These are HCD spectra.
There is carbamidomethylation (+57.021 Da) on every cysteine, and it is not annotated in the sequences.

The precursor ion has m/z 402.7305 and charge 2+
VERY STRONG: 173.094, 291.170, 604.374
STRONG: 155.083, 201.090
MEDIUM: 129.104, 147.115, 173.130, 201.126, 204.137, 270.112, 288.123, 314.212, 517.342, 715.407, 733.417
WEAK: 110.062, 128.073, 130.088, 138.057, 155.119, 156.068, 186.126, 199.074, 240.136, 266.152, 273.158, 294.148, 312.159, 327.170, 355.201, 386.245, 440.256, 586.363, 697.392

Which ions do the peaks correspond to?
604.374 is y6, 173.094 is a2, 291.170 is y3, 201.090 is b2, 204.137 is y2, 173.130 is SI-CO internal, 201.126 is SI internal, 517.342 is y5, 733.417 is y7, 715.407 is y7-H2O, 129.104 is y1-H2O, 270.112 is b3-H2O, 147.115 is y1, 288.123 is b3, 314.212 is SIL internal, 586.363 is y6-H2O, 386.245 is y4-H2O, 273.158 is y3-H2O, 186.126 is y2-H2O, 130.088 is y1-NH3

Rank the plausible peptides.
AESILSGK, 99%